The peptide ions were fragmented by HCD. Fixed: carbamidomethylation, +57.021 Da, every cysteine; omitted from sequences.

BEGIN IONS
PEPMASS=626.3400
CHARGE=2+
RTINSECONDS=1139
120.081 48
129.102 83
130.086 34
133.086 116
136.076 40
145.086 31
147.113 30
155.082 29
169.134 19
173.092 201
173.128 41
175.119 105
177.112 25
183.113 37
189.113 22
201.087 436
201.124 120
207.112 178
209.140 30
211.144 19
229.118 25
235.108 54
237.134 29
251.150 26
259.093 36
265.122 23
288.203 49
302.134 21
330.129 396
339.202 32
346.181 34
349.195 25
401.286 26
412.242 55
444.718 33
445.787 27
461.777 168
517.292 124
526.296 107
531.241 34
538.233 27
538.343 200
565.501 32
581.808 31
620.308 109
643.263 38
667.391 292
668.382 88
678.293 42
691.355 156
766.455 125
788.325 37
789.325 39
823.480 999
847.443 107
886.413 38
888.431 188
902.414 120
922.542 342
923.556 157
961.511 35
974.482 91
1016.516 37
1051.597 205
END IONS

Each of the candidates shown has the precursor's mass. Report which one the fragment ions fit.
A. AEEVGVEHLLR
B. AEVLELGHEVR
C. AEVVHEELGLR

Candidate A: AEEVGVEHLLR. Ion types: b and y; matched: 14 for A, 4 for B and 5 for C.

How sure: secure
Fragment ions: 823.48 -> y7, 201.09 -> b2, 330.13 -> b3, 922.54 -> y8, 667.39 -> y5, 1051.60 -> y9, 173.09 -> a2, 538.34 -> y4, 461.78 -> y8²⁺, 766.46 -> y6, 517.29 -> y9-H2O²⁺, 201.12 -> int EV-CO, 526.30 -> y9²⁺, 175.12 -> y1, 412.24 -> y7²⁺, 288.20 -> y2, 259.09 -> int EE, 581.81 -> y10-H2O²⁺, 251.15 -> int HL, 401.29 -> y3, 229.12 -> int EV, 302.13 -> a3